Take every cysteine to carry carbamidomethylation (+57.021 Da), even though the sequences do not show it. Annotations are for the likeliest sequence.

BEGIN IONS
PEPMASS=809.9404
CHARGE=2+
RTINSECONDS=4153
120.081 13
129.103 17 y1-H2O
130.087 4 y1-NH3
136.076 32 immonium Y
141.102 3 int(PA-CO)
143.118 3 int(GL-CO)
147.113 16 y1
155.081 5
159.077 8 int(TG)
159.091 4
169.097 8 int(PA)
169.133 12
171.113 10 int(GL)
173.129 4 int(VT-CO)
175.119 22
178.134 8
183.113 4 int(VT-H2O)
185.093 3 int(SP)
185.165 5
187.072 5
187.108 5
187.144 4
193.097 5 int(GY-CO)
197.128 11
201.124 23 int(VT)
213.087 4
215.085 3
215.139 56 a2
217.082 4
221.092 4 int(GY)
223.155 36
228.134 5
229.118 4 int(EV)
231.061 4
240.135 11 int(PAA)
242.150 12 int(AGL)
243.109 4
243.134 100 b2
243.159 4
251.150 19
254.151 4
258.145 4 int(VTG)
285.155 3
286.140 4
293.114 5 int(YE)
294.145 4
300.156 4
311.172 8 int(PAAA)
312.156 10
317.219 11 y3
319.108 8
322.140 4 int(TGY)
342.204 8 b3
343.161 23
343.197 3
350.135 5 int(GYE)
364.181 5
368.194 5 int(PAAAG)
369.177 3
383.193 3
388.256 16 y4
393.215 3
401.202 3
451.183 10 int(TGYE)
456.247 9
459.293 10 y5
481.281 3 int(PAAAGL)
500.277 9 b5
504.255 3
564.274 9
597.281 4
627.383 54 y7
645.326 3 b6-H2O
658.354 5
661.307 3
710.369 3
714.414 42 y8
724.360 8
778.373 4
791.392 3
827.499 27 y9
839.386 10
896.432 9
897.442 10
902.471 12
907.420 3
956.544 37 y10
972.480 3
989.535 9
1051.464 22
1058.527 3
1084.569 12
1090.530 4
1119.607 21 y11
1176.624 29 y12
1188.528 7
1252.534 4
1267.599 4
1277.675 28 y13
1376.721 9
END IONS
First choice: LEVTGYELSPAAAGLK [99%]
Modified residues: none | Mass error: +3.0 ppm | Matched intensity: 61% | Bond coverage: 12 of 15 | Source protein: DUF4399 domain-containing protein (PANT1444_LOCUS18230, A0A7S0HYU8) | Protein's organism: Phaeocystis antarctica | Neutral mass: 1617.866 Da | Order taken from the database: L1-E2, P10-A11, G14-L15
Looks chimeric with: DVQLIPDGACQFTR (2+), giving 175.119 y1, 343.161 b3, 456.247 b4, 839.386 y7, 1051.464 y9

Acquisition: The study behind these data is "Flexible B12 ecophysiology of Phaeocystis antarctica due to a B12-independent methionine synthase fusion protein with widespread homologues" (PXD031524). In terms of species, the sample is from Phaeocystis antarctica. The study examines how the Antarctic haptophyte Phaeocystis antarctica responds to a matrix of iron and vitamin B12 conditions, testing whether it requires B12. Cultures were analysed by label-free shotgun proteomics with proteogenomics, which detected a B12-independent methionine synthase fusion protein (MetE-fusion). For digestion, trypsin was used. Source instrument: Q Exactive.